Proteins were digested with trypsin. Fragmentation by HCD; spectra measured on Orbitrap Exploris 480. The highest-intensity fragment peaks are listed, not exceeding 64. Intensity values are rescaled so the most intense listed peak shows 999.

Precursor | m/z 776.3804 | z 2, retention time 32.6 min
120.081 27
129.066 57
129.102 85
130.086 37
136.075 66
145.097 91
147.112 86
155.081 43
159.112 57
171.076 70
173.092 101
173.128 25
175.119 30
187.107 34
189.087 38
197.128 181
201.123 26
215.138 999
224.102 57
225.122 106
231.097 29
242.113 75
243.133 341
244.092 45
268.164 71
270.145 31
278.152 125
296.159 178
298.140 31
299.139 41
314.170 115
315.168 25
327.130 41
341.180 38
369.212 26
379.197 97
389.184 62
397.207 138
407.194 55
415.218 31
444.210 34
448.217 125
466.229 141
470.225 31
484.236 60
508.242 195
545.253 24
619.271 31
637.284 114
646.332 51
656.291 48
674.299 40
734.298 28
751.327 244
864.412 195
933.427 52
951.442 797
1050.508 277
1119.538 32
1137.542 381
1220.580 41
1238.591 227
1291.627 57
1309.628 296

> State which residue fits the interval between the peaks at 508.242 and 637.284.
The step is 129.042; glutamate (E) has residue mass 129.043 and matches it.

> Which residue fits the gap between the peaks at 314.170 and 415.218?
A difference of 101.048 is observed; it matches threonine (T), residue mass 101.048.

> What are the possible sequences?
EIATSVSLNETEMK
Assignment confidence: confident
Also possible: -

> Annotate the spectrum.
{"129.102": "y1-H2O", "130.086": "y1-NH3", "145.097": "int AT-CO", "147.112": "y1", "155.081": "int AT-H2O", "159.112": "int SV-CO", "171.076": "int TS-H2O", "173.092": "int AT", "173.128": "int SL-CO", "187.107": "int SV", "189.087": "int TS", "201.123": "int SL", "215.138": "a2", "225.122": "b2-H2O", "231.097": "int ET", "243.133": "b2", "244.092": "int NE", "278.152": "y2", "296.159": "b3-H2O", "314.170": "b3", "315.168": "int SLN", "389.184": "y3-H2O", "397.207": "b4-H2O", "407.194": "y3", "415.218": "b4", "444.210": "int SLNE", "484.236": "b5-H2O", "508.242": "y4", "619.271": "y5-H2O", "637.284": "y5", "734.298": "y6-NH3", "751.327": "y6", "864.412": "y7", "933.427": "y8-H2O", "951.442": "y8", "1050.508": "y9", "1119.538": "y10-H2O", "1137.542": "y10", "1220.580": "y11-H2O", "1238.591": "y11", "1291.627": "y12-H2O", "1309.628": "y12"}